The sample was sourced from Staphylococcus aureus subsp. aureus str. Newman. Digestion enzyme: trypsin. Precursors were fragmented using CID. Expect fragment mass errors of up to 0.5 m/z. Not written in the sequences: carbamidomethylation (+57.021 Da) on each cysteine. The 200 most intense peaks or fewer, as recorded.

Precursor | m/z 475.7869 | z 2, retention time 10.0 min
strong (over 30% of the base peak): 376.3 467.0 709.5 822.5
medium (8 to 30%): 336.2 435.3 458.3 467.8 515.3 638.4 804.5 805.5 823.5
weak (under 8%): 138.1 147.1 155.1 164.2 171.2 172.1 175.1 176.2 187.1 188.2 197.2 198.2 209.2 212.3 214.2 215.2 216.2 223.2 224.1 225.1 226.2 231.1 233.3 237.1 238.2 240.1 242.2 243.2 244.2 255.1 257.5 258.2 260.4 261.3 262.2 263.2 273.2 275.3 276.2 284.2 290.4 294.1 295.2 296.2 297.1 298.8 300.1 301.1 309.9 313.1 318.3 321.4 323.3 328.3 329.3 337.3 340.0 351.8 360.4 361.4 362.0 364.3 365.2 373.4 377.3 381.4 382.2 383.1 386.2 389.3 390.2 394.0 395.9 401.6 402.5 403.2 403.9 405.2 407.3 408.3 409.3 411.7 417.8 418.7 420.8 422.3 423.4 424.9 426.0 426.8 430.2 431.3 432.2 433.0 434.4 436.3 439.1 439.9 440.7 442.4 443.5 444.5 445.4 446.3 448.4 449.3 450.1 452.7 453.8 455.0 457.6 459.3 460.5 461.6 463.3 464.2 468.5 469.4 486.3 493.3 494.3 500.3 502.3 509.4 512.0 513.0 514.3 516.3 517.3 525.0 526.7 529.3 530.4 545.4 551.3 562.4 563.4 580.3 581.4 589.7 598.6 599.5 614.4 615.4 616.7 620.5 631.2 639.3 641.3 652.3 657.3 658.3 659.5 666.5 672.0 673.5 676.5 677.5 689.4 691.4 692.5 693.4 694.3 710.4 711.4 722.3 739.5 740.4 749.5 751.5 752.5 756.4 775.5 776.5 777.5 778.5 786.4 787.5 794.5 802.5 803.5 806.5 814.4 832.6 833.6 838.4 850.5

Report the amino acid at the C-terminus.
The residue is lysine (K).

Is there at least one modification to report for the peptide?
Modifications to report: none.

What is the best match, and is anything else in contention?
{"KLASEFKK": "99%"}

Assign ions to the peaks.
147.1 is y1+; 422.3 is y3+; 276.2 is y4++; 638.4 is y5+; 709.5 is y6+; 822.5 is y7+; 242.2 is b2+; 529.3 is b5+; 676.5 is b6+; 804.5 is b7+; 225.1 is b2-NH3+; 787.5 is b7-NH3+; 467.0 is precursor-H2O++; 423.4 is y3+ isotope; 530.4 is b5+ isotope; 639.3 is y5+ isotope; 677.5 is b6+ isotope; 710.4 is y6+ isotope; 823.5 is y7+ isotope